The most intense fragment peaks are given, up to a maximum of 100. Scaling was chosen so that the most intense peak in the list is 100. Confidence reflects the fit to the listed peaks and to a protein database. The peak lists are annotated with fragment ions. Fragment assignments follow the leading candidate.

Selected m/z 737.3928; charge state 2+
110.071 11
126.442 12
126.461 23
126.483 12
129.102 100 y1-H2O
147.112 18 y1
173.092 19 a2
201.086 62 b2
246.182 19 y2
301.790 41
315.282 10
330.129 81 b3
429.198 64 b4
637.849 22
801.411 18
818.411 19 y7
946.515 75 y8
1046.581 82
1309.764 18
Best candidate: AEEVVKEEGEKVK
Chance of being right: 0.99
Formula: C63H108N16O24
Calculated monoisotopic mass: 1472.7722 Da
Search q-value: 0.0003
Protein: thioredoxin-dependent peroxiredoxin (SMACR_05546, A0A8S8ZXN1)
Protein positions: 249-261
Neutral mass: 1472.771 Da

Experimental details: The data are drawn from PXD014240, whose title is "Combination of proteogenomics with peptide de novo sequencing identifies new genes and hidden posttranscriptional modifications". The sample was obtained from Sordaria macrospora. The sample: strain: R19027 (wild type); genotype: wild type; genome: PRJNA391581; material: mycelium; time: 7 days; medium: BMM liquid medium; method: trypsin digestion, pH 8. The peptides come from proteins digested with trypsin.